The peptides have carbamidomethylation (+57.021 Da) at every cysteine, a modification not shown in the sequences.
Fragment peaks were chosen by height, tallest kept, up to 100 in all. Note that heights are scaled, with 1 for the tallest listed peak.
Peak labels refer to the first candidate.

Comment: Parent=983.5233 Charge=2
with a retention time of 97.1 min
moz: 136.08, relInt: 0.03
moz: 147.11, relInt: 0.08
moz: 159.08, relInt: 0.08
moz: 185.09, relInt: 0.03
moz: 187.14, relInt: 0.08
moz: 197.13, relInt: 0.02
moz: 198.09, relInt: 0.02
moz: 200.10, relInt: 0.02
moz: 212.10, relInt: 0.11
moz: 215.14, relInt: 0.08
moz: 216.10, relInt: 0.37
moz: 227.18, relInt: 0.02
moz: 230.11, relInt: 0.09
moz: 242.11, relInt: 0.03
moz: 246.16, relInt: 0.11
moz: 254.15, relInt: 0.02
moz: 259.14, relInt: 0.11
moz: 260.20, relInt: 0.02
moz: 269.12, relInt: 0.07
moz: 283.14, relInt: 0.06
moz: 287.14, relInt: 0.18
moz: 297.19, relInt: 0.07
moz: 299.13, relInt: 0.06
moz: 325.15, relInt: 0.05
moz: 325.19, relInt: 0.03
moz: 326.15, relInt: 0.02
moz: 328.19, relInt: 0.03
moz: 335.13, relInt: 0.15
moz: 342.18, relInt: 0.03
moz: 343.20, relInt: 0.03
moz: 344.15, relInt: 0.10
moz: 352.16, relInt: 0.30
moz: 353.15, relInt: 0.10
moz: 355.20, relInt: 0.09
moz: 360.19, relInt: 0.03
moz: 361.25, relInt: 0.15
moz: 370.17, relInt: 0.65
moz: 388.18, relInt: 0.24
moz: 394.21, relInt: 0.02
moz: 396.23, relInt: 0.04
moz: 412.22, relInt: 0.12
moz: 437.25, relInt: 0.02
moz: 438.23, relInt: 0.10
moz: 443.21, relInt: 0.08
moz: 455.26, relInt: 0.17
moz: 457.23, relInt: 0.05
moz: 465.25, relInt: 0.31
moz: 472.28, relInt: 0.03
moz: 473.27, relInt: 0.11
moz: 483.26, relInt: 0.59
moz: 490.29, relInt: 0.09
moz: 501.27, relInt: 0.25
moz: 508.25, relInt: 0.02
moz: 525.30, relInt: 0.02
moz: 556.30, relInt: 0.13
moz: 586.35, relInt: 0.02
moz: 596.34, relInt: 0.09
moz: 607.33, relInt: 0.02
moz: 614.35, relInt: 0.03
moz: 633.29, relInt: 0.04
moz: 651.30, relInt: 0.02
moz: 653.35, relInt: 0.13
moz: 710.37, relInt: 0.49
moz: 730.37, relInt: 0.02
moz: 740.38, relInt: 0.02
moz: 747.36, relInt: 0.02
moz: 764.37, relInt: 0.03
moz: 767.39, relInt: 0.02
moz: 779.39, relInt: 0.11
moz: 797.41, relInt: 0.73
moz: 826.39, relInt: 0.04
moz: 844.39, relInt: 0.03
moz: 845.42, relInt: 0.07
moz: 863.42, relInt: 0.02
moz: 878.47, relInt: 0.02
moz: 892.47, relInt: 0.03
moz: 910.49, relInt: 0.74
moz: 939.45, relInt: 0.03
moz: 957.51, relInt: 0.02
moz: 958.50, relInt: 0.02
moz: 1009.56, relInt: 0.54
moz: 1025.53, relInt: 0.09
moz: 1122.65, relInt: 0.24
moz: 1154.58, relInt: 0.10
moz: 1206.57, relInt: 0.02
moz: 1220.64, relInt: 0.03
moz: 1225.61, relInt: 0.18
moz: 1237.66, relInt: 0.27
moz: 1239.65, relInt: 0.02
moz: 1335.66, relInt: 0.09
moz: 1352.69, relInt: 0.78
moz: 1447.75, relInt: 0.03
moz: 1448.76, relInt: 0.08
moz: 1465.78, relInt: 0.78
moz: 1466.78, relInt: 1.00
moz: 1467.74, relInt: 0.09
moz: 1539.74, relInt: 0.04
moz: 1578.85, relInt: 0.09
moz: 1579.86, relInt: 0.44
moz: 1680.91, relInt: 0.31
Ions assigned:
y1 +K	147.11
y2 +L	260.20
y3 +T	361.25
y4 +E	490.29
y5 +Y	653.35
y6 +G	710.37
y7 +S	797.41
y8 +L	910.49
y9 +V	1009.56
y10 +L	1122.65
y11 +D	1237.66
y12 +D	1352.69
y13 +I	1465.78
y14 +I	1578.85
b2 +SA	159.08
b3 +G	216.10
b4 +A	287.14
b5 +T	388.18
b6 +I	501.27
b7 +I	614.35
y4-H2O	472.28
y7-H2O	779.39
y8-H2O	892.47
y11-NH3	1220.64
y12-NH3	1335.66
y13-NH3	1448.76
b3-H2O	198.09
b4-H2O	269.12
b5-H2O	370.17
b6-H2O	483.26
b7-H2O	596.34
b9-H2O	826.39
a4	259.14
a5	360.19
a6	473.27
a7	586.35
int TI-CO	187.14
int TI-H2O	197.13
int AGA	200.10
int GAT-H2O	212.10
int TI	215.14
int II	227.18
int GAT	230.11
int DLV	328.19
int GATI	343.20
int IDD	344.15
int DDLV	443.21
int IIDD	457.23
immonium Y	136.08
y13 isotope	1466.78
ID: SAGATIIDDLVLSGYETLK (very strong)
Error: +0.7 ppm; Source protein: Amidase domain-containing protein (SMACR_00502, A0A8S9A442); Protein positions: 343-361; Organism: Sordaria macrospora; Neutral mass: 1965.032 Da; Order not fixed by the main ion series: S1-A2

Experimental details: Biological source: Sordaria macrospora. Recorded for this sample: strain: R19027 (wild type); genotype: wild type; genome: PRJNA391581; material: mycelium; time: 7 days; medium: BMM liquid medium; method: trypsin digestion, pH 8. The digest was prepared with trypsin.